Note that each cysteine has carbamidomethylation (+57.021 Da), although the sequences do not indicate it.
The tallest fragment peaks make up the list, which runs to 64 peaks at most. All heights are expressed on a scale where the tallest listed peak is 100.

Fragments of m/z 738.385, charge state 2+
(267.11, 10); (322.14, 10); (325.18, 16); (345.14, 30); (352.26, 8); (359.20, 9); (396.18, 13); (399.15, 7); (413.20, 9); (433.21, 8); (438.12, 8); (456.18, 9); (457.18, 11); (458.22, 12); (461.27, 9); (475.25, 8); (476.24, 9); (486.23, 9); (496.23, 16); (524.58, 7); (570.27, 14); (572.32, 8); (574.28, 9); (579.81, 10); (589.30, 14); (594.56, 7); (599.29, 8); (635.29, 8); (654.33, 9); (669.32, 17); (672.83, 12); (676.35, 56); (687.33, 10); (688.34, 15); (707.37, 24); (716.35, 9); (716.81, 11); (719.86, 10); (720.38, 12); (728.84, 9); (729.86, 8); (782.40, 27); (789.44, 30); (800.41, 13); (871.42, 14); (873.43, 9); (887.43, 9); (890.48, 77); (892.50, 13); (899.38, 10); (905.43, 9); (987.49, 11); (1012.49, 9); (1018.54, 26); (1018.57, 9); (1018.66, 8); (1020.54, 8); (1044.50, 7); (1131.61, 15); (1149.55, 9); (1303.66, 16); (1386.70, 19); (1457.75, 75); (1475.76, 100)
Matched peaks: 345.14 -> b4, 458.22 -> b5, 669.32 -> b7-H2O, 676.35 -> y6, 687.33 -> b7, 729.86 -> precursor-NH3++, 782.40 -> b8-H2O, 789.44 -> y7, 800.41 -> b8, 887.43 -> b9, 890.48 -> y8, 1018.54 -> y9, 1131.61 -> y10, 1303.66 -> y12, 1386.70 -> y13-H2O, 1475.76 -> precursor
Rank 1: ATGDLQTLSDVDLK
Match probability: 0.99
Modifications: none
Chemical formula: C62H106N16O25
Measured neutral mass: 1474.755 Da
Order not fixed by the main ion series: A1-T2, G3-D4, D10-K14

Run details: The sample analysed here came from Nicotiana benthamiana. The sample: material: leaf; treatment: TurboID-EYFP-p14 (bait); extract: streptavidin enrichment of biotinylated proteins; dose: 200 µM biotin; time: 40 h post-infiltration plus 6 h biotin; method: timsTOF Pro 2, DDA. Digested with trypsin.